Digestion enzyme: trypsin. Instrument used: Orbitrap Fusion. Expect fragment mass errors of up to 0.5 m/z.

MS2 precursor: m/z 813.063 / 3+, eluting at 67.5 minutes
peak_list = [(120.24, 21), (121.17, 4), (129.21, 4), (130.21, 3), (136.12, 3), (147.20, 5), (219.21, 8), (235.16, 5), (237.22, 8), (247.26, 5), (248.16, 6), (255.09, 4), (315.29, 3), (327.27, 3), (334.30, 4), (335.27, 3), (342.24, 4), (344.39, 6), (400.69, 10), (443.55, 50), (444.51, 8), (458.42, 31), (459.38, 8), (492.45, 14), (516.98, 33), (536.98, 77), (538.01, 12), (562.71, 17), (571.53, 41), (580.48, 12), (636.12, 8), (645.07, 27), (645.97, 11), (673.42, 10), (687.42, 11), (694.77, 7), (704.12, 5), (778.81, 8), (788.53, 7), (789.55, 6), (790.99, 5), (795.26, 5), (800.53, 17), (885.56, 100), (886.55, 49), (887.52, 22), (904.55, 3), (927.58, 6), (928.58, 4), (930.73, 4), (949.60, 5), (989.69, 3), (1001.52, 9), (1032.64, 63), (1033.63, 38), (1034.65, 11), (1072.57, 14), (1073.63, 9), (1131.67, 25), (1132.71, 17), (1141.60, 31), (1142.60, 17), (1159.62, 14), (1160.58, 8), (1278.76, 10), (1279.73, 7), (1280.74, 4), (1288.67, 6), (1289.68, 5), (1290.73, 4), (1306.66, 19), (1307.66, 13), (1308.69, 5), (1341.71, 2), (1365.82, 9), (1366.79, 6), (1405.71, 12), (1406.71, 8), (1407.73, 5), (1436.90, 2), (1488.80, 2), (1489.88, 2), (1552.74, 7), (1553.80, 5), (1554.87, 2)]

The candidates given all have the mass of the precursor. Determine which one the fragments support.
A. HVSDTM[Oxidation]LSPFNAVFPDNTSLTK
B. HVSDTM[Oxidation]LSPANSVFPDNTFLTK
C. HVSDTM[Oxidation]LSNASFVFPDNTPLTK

C fits best. b and y ions matched in the spectrum: 14 for A, 12 for B and 29 for C.

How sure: almost certain
Fragment ions: y1 +K at 147.20 | y2 +T at 248.16 | y4 +PL at 458.42 | y6 +NT at 673.42 | y7 +D at 788.53 | y8 +P at 885.56 | y8^2 at 443.55 | y9 +F at 1032.64 | y9^2 at 516.98 | y10 +V at 1131.67 | y11 +F at 1278.76 | y12 +S at 1365.82 | y13 +A at 1436.90 | y17^2 at 949.60 | b2 +HV at 237.22 | b6 at 687.42 | b7 +L at 800.53 | b7^2 at 400.69 | b9 +SN at 1001.52 | b10 +A at 1072.57 | b10^2 at 536.98 | b11 +S at 1159.62 | b11^2 at 580.48 | b12 +F at 1306.66 | b13 +V at 1405.71 | b14 +F at 1552.74 | y1-18 at 129.21 | b2-18 at 219.21 | b9-18^2 at 492.45 | b11-18^2 at 571.53 | b12-18 at 1288.67 | b12-18^2 at 645.07 | b11-18 or y21-18^2 at 1141.60 | F immonium at 120.24 | y4 M+1 at 459.38 | y8 M+1 at 886.55 | y9 M+1 at 1033.63 | b10 M+1 at 1073.63 | y10 M+1 at 1132.71 | b11 M+1 at 1160.58 | y11 M+1 at 1279.73 | b12 M+1 at 1307.66 | y12 M+1 at 1366.79 | b13 M+1 at 1406.71 | b14 M+1 at 1553.80